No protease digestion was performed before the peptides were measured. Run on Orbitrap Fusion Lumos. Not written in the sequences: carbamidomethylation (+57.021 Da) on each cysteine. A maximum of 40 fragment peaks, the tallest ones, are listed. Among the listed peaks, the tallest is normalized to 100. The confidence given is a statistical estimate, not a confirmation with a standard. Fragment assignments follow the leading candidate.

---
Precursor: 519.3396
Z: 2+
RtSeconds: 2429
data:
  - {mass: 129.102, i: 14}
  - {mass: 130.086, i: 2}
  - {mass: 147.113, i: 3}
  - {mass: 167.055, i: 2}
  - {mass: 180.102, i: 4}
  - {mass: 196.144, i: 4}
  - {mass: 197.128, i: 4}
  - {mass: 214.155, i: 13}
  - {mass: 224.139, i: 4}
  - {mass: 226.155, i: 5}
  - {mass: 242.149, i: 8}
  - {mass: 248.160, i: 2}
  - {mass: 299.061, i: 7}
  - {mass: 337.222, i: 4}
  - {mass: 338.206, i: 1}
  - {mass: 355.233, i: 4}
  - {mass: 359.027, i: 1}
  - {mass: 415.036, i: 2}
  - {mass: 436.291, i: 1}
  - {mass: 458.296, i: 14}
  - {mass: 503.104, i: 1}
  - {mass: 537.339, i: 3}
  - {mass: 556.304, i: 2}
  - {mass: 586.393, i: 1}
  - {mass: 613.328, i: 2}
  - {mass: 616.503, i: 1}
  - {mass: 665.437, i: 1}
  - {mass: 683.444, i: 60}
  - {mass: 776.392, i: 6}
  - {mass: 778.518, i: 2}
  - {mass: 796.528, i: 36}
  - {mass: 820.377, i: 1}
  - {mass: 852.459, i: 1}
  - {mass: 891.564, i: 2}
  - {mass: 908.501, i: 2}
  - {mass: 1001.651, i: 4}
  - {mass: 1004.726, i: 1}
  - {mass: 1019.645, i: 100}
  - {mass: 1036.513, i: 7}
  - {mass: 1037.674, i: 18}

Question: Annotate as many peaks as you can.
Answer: 147.11 (y1); 248.16 (y2); 458.30 (y4); 586.39 (y5); 683.44 (y6); 796.53 (y7); 242.15 (b2); 355.23 (b3); 891.56 (b8); 129.10 (y1-H2O); 130.09 (y1-NH3); 665.44 (y6-H2O); 778.52 (y7-H2O); 224.14 (b2-H2O); 337.22 (b3-H2O); 338.21 (b3-NH3); 214.16 (a2); 1037.67 (precursor); 226.16 (int PK); 436.29 (int LPKP); 537.34 (int PKPLT)

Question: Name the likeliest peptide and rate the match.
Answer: QILPKPLTK (confidence 99%)